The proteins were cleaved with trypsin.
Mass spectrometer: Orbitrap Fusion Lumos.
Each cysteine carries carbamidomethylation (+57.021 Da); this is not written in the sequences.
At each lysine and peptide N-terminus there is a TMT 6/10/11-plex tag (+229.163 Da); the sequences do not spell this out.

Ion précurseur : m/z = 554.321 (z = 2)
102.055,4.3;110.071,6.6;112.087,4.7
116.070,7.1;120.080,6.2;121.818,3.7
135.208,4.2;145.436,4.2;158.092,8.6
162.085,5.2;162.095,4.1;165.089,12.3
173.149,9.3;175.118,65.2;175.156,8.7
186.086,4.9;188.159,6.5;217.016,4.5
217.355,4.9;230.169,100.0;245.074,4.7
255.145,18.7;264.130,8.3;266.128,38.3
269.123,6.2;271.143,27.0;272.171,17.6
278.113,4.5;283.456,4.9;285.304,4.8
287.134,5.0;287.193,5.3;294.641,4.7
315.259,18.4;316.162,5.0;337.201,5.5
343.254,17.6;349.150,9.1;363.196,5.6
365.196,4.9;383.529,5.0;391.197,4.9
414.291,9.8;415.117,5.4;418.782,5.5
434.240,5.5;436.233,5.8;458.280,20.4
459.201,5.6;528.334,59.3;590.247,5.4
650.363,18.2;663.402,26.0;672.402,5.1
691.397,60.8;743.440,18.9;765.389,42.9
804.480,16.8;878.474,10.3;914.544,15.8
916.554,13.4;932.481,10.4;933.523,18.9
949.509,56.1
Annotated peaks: y1+ = 175.118 | y6+ = 765.389 | b1+ = 343.254 | b2+ = 414.291 | b3+ = 528.334 | b4+ = 691.397 | b5+ = 804.480 | b6+ = 933.523 | y1-NH3+ = 158.092 | y2-NH3+ = 287.134 | a1+ = 315.259 | a4+ = 663.402 | internal ANY = 349.150 | internal NYL = 391.197 | Imm-E = 102.055 | Imm-R-NH3 = 112.087 | whole tag = 230.169
Peptide candidates:
  IANYLER | 0.95
PTMs: only the fixed ones; Molecular formula: C47[13C]4H83N12[15N]O14; Calculated monoisotopic mass: 1106.6287 Da; Cleavages seen: 6 of 6; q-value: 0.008; Precursor neutral mass: 1106.627 Da